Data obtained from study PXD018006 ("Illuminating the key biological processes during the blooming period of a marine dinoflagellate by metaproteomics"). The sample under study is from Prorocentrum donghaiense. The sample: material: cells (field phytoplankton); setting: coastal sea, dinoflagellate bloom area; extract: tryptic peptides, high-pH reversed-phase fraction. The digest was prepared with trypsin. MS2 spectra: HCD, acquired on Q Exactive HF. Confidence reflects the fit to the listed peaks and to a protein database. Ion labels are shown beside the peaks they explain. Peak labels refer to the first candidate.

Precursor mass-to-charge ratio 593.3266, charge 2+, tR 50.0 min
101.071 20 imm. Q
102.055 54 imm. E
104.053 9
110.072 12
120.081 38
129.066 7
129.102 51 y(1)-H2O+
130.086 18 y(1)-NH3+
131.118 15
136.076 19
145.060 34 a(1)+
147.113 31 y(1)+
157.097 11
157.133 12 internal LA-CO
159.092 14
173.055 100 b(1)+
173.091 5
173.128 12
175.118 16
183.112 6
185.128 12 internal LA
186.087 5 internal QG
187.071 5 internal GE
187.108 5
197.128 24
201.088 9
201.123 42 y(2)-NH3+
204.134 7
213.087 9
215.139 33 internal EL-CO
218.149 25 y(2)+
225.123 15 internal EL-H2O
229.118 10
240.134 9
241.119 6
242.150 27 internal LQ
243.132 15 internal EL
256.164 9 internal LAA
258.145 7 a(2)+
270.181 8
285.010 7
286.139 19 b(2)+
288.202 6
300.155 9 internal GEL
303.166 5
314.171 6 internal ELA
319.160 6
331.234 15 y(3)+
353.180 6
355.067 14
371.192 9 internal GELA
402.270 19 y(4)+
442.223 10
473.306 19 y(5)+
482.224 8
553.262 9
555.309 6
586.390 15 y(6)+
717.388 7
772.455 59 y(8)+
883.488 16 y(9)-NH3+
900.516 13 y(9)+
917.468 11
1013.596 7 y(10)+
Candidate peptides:
1. (carb)-ELQGELAALAK	90%
Intensity explained: 68%; Cleavages seen: 9 of 10; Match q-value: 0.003; Neutral mass: 1184.639 Da; Order not fixed by the main ion series: G4-E5